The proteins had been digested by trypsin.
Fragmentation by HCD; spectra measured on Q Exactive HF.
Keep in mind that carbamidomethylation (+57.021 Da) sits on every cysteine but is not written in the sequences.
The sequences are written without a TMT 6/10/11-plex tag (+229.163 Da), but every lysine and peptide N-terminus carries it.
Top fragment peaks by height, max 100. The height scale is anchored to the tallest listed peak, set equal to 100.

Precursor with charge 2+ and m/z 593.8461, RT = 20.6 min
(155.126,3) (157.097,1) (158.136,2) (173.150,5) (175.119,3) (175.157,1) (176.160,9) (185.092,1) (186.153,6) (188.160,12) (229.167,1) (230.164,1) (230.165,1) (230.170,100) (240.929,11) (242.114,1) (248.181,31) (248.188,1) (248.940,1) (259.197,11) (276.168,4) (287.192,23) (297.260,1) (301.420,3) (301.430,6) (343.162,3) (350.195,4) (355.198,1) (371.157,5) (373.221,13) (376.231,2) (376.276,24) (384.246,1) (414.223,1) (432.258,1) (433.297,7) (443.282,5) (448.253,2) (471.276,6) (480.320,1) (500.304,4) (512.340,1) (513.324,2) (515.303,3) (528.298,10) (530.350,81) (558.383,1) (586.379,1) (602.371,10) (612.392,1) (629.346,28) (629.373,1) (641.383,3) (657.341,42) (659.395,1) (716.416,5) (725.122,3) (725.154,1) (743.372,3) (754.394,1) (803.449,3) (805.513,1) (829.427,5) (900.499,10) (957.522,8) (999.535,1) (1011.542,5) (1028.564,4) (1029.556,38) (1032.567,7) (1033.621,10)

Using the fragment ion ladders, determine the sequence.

The precursor sits at m/z 593.8461 with charge 2+, so the neutral mass is 1185.678 Da.

For the y series, read from the C-terminus and start from water plus a proton (19.018):
y1 376.276: +357.258 = K(+229.16)
y2 433.297: +57.021 = G
y3 530.350: +97.053 = P
y4 659.395: +129.045 = E
y5 716.416: +57.021 = G
y6 803.449: +87.033 = S
y7 900.499: +97.050 = P
From the last y ion to the whole peptide (MH+): 286.19 = G with the terminal +229.16

The b series is read from the N-terminus and starts from a proton (1.007):
b1 287.192: +286.185 = G with the terminal +229.16
b2 384.246: +97.054 = P
b3 471.276: +87.030 = S
b4 528.298: +57.022 = G
b5 657.341: +129.043 = E
b6 754.394: +97.053 = P
Gap from the last b ion to MH+ - H2O: 414.28 = a gap that may be G + K(+229.16) (this step gives no order)

Match: GPSGEPGK, calculated mass 1185.676 Da.

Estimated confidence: 99%
Fragment ions:
- tag ion, 230.170
- y3, 530.350
- b5, 657.341
- a5, 629.346
- y1, 376.276
- b1, 287.192
- a1, 259.197
- b4, 528.298
- y7, 900.499
- y2, 433.297
- b3, 471.276
- a3, 443.282
- PSGE internal, 371.157
- y5, 716.416
- y5-NH3++, 350.195
- a4, 500.304
- y6, 803.449
- y4-H2O, 641.383
- y3-NH3, 513.324
- b6, 754.394
- PSG internal, 242.114
- y4, 659.395
- y3-H2O, 512.340
- b2, 384.246